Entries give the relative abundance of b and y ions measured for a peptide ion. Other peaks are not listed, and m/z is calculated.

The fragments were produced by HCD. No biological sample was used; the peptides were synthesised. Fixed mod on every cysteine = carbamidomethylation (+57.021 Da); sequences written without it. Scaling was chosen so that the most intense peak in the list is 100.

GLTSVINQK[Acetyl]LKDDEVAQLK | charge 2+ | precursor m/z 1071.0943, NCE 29
    147.113,27 [y1]
    171.113,19 [b2]
    260.197,68 [y2]
    272.160,17 [b3]
    388.255,16 [y3]
    458.261,48 [b5]
    459.293,100 [y4]
    558.361,18 [y5]
    571.345,20 [b6]
    785.925,52 [y13(2+)]
    802.430,21 [y7]
    813.446,16 [b8]
    842.467,44 [y14(2+)]
    917.457,61 [y8]
    983.552,17 [b9]
    986.042,16 [y17(2+)]
    1045.552,55 [y9]
    1158.636,59 [y10]
    1328.742,20 [y11]
    1456.801,17 [y12]
    1570.844,22 [y13]

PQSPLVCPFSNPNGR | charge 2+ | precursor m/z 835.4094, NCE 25
    175.119,2 [y1]
    226.119,65 [b2]
    313.151,83 [b3]
    443.236,23 [y4]
    523.287,16 [b5]
    524.735,2 [y9(2+)]
    557.279,11 [y5]
    622.356,41 [b6]
    644.311,12 [y6]
    679.338,52 [y12(2+)]
    722.854,51 [y13(2+)]
    782.387,31 [b7]
    786.883,9 [y14(2+)]
    791.379,4 [y7]
    888.432,81 [y8]
    1048.463,100 [y9]
    1113.540,3 [b10]
    1147.531,31 [y10]
    1227.583,8 [b11]
    1260.615,8 [y11]
    1357.668,100 [y12]
    1444.700,70 [y13]

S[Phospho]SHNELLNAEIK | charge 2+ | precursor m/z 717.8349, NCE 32
    147.113,40 [y1]
    260.197,58 [y2]
    389.239,6 [y3]
    392.097,5 [b3]
    460.277,13 [y4]
    488.200,2 [b8(2+)]
    506.139,3 [b4]
    523.719,4 [b9(2+)]
    574.320,18 [y5]
    590.820,34 [y10(2+)]
    634.336,9 [y11(2+)]
    635.182,7 [b5]
    687.404,21 [y6]
    748.266,3 [b6]
    800.488,21 [y7]
    861.350,6 [b7]
    929.530,22 [y8]
    975.393,2 [b8]
    1043.573,100 [y9]
    1046.430,4 [b9]
    1175.473,7 [b10]

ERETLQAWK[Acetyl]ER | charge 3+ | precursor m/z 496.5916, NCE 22
    175.119,5 [y1]
    237.637,5 [y3(2+)]
    258.624,2 [b4(2+)]
    286.151,1 [b2]
    304.162,20 [y2]
    315.166,9 [b5(2+)]
    330.677,43 [y4(2+)]
    366.195,27 [y5(2+)]
    379.196,45 [b6(2+)]
    414.714,25 [b7(2+)]
    430.225,15 [y6(2+)]
    474.267,72 [y3]
    507.754,9 [b8(2+)]
    516.241,28 [b4]
    592.807,4 [b9(2+)]
    629.325,62 [b5]
    660.346,88 [y4]
    679.862,1 [y10(2+)]
    731.383,100 [y5]
    757.384,34 [b6]
    828.421,39 [b7]
    859.442,14 [y6]
    1014.500,2 [b8]

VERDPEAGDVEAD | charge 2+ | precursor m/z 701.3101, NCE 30
    134.045,26 [y1]
    205.082,39 [y2]
    229.118,18 [b2]
    334.124,11 [y3]
    385.219,7 [b3]
    399.193,5 [b7(2+)]
    485.217,54 [b9(2+)]
    500.246,15 [b4]
    534.751,28 [b10(2+)]
    599.273,15 [b11(2+)]
    726.342,21 [b6]
    797.379,25 [b7]
    854.400,9 [b8]
    969.427,100 [b9]
    1068.496,36 [b10]
    1197.538,33 [b11]

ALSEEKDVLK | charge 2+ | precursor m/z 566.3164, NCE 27
    147.113,29 [y1]
    185.128,37 [b2]
    260.197,10 [y2]
    272.160,8 [b3]
    359.265,16 [y3]
    366.219,1 [y6(2+)]
    401.203,2 [b4]
    430.740,3 [y7(2+)]
    474.256,100 [y8(2+)]
    530.246,2 [b5]
    530.798,32 [y9(2+)]
    602.387,10 [y5]
    658.341,1 [b6]
    731.430,16 [y6]
    773.368,16 [b7]
    860.472,15 [y7]
    872.436,15 [b8]
    947.504,85 [y8]
    985.520,19 [b9]
    1060.589,1 [y9]